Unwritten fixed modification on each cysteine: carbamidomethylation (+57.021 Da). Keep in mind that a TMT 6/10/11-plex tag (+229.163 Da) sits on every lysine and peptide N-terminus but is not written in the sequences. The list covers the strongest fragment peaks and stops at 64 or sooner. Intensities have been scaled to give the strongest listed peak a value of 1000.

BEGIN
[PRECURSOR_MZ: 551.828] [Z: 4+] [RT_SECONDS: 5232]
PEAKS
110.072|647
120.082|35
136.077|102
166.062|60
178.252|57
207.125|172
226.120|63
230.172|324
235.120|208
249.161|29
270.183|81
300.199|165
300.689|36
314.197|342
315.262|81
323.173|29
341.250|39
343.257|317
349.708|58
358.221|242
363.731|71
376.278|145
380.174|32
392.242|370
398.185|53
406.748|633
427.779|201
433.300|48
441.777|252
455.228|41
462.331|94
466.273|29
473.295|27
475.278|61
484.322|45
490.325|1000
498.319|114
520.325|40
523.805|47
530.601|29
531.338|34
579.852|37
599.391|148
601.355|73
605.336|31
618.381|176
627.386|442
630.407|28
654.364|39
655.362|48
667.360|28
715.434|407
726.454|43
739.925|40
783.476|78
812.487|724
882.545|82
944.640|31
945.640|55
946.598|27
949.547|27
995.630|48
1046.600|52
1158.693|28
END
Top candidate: LFHVGVIYPHPPQNK
Match confidence: confident
Modifications: only the fixed ones
Calculated monoisotopic mass: 2203.2672 Da
Share of listed intensity explained: 88%
Bond coverage: 13 of 14
Protein match: RNA binding S1 domain protein (Dhaf_1388, B8G2C6)
Position in protein: 336-350
Taxon: Desulfitobacterium hafniense
Observed mass: 2203.283 Da
Stretches of unproven order: Q13-N14
Ions assigned: [(110.072, "Imm-H"), (120.082, "Imm-F"), (136.077, "Imm-Y"), (207.125, "PH-CO internal"), (226.120, "PQ internal"), (230.172, "intact tag"), (235.120, "PH internal"), (270.183, "GVI internal"), (314.197, "b(3)++"), (315.262, "a(1)"), (323.173, "PPQ internal"), (343.257, "b(1)"), (349.708, "y(4)-NH3++"), (358.221, "y(4)++"), (363.731, "b(4)++"), (376.278, "y(1)"), (392.242, "b(5)++"), (398.185, "YPH internal"), (406.748, "y(5)++"), (441.777, "b(6)++"), (462.331, "a(2)"), (473.295, "y(2)-NH3"), (475.278, "y(6)++"), (490.325, "b(2)"), (498.319, "b(7)++"), (523.805, "y(7)++"), (579.852, "b(8)++"), (599.391, "a(3)"), (601.355, "y(3)-NH3"), (605.336, "y(8)++"), (618.381, "y(3)"), (627.386, "b(3)"), (715.434, "y(4)"), (726.454, "b(4)"), (739.925, "y(11)++"), (783.476, "b(5)"), (812.487, "y(5)"), (882.545, "b(6)"), (949.547, "y(6)"), (995.630, "b(7)"), (1046.600, "y(7)"), (1158.693, "b(8)")]

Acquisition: Sample: Desulfitobacterium hafniense DCB-2. Recorded for this sample: strain: DCB-2; material: cells; extract: OFF-Gel peptide fraction; fraction: 12. Digested with trypsin. Mass spectrometer Orbitrap Fusion Lumos, fragmentation HCD.